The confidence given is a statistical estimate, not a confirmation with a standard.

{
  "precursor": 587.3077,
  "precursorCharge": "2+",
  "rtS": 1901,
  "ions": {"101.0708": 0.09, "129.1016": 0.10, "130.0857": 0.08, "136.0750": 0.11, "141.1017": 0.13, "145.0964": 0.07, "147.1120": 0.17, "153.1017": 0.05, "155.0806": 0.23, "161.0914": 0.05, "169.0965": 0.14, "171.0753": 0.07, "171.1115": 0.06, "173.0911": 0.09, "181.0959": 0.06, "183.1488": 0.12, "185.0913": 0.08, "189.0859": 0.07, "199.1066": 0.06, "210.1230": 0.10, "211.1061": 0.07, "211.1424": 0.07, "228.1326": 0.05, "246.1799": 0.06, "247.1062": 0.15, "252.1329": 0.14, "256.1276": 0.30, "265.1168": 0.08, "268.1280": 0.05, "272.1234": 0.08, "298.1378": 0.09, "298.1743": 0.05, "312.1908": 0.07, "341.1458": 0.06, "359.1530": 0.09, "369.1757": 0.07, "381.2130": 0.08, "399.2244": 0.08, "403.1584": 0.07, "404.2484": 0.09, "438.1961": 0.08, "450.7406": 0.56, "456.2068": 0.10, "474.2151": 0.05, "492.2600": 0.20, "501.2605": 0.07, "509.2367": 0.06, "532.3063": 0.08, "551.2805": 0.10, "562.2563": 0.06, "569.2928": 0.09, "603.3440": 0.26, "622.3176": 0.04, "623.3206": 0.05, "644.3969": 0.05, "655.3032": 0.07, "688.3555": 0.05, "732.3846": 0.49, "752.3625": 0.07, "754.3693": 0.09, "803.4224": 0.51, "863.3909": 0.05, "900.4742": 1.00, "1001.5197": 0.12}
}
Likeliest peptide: ATTPAEAQSAVK, probability 99%
PTMs: none
Formula: C49H84N14O19
Explained intensity: 65%
Backbone bonds with an ion: 9 of 11
Protein match: ParB family protein (VC_A1114, Q9KKJ3)
Protein positions: 21-32
Species: Vibrio cholerae
Residues the ladder does not order: A1-T2, S9-A10
Ions assigned: 900.4742 y9, 450.7406 y9++, 803.4224 y8, 732.3846 y7, 256.1276 b3-H2O, 603.3440 y6, 155.0806 b2-H2O, 492.2600 y10-H2O++, 147.1120 y1, 169.0965 int(PA), 141.1017 int(PA-CO), 1001.5197 y10, 129.1016 y1-H2O, 173.0911 b2, 298.1378 int(PAE), 101.0708 imm Q, 404.2484 y4, 130.0857 y1-NH3, 532.3063 y5, 272.1234 int(AEA), 145.0964 a2, 501.2605 y10++, 369.1757 int(PAEA), 199.1066 int(TP), 246.1799 y2, 181.0959 int(TP-H2O), 171.1115 int(AV)

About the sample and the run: The sample was sourced from Vibrio cholerae O1 biovar El Tor str. N16961. Sample conditions: material: cell lysate immunoprecipitate; genotype: wild type with empty vector control; treatment: anti-FLAG pull-down; medium: LB; time: mid-log phase. Protein cleavage by trypsin. These are HCD spectra acquired on Q Exactive Plus.